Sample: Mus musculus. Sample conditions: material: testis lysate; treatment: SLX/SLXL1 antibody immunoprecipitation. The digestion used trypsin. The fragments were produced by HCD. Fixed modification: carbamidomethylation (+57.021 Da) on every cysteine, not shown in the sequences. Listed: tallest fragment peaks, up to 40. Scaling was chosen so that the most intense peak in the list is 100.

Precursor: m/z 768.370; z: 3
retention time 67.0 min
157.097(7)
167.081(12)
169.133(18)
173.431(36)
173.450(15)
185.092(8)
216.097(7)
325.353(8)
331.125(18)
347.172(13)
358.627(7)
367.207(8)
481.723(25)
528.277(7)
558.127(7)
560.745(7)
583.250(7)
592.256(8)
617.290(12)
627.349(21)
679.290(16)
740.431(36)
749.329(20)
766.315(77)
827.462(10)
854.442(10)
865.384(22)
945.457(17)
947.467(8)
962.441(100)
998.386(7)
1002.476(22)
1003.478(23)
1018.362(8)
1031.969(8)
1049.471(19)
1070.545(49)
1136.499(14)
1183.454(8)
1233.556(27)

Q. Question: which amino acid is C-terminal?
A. R, arginine.

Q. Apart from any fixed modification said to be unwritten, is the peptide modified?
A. No reportable modification.

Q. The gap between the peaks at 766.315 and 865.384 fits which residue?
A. The match is valine (V): gap 99.069, residue mass 99.068.

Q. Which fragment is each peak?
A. 962.441 is y8; 766.315 is y6; 1070.545 is b10; 740.431 is b7; 1233.556 is y11; 481.723 is y8^2+; 865.384 is y7; 627.349 is b6; 1049.471 is y9; 331.125 is internal SQD; 679.290 is y5; 1136.499 is y10; 617.290 is y11^2+; 167.081 is internal PS-H2O; 827.462 is b8; 185.092 is internal PS; 528.277 is b5; 157.097 is internal PS-CO; 216.097 is internal SQ

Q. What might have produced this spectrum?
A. {"KLGNDVISQDPSSPVSCNTER": "very strong, 99%"}